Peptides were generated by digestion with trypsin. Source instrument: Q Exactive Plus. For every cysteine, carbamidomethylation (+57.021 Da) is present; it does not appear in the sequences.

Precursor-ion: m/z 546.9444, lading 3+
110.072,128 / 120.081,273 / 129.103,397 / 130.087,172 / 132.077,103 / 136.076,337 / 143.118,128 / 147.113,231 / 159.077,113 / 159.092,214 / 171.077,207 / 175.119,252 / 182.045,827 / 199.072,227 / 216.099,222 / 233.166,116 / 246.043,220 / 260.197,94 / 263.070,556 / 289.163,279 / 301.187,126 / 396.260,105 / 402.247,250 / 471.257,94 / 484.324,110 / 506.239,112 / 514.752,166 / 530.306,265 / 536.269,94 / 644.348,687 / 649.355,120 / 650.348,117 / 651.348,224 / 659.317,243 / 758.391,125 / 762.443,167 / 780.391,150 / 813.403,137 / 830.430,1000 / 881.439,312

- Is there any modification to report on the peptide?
  No, none to report.

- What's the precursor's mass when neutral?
  1637.811 Da, which is the difference m/z − 1.00728 multiplied by 3.

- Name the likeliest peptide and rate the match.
  KNVEMGVTENNYIK
Match confidence: high

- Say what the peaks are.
  y1-H2O	129.103
y1-NH3	130.087
imm. Y	136.076
y1	147.113
y2	260.197
b4	471.257
y5	651.348
b6	659.317
b7	758.391
y6	780.391
y7	881.439